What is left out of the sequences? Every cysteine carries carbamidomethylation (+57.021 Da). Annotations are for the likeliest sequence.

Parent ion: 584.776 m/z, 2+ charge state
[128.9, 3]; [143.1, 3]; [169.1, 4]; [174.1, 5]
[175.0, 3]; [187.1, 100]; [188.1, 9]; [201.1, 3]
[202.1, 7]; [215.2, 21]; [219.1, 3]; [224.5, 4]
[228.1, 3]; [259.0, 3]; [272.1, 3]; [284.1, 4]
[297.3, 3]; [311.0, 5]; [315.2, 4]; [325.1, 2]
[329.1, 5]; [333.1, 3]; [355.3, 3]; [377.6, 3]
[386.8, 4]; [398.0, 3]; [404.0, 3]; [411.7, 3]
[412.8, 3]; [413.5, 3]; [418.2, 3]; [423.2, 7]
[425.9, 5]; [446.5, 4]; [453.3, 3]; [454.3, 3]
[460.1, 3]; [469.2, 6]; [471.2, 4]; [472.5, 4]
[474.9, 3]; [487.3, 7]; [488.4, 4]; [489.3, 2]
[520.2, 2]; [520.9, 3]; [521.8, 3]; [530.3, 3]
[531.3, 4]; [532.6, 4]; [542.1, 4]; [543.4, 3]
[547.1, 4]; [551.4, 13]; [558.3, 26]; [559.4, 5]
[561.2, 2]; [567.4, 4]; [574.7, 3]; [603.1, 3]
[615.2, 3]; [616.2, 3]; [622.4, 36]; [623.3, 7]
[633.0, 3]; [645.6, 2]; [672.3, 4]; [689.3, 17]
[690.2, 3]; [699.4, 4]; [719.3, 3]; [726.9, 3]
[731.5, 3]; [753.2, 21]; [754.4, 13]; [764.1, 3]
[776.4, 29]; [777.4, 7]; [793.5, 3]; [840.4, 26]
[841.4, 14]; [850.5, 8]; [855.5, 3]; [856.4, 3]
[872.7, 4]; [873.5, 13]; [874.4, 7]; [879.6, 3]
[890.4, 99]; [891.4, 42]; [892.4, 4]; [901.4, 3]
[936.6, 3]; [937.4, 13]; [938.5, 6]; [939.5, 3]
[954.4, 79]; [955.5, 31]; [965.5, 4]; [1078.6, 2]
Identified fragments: y3 (423.2) | y4 (551.4) | y5 (622.4) | y6 (753.2) | y7 (840.4) | y8 (954.4) | b2 (215.2) | y8-NH3 (937.4) | b5-NH3 (530.3) | a2 (187.1) | y5 isotope (623.3) | y7 isotope (841.4) | y8-NH3 isotope (938.5) | y8 isotope (955.5)
Candidates:
#1 TINSMAQM[Oxidation]TR | 99%
PTMs: oxidation on M8 | Molecular formula: C45H81N15O17S2 | Intensity explained: 42% | Neutral mass: 1167.537 Da

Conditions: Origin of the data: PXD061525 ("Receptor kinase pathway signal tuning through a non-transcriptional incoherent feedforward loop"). The origin of the sample is Arabidopsis thaliana. Sample conditions: treatment: CLE45 peptide; material: roots; dose: 20 nM; time: 3 h treatment; extract: anti-GFP immunoprecipitate, gel lane 15-250 kDa. Digest: trypsin. Which instrument? Orbitrap Fusion. Fragments were measured at unit resolution, so match them within 0.5 m/z.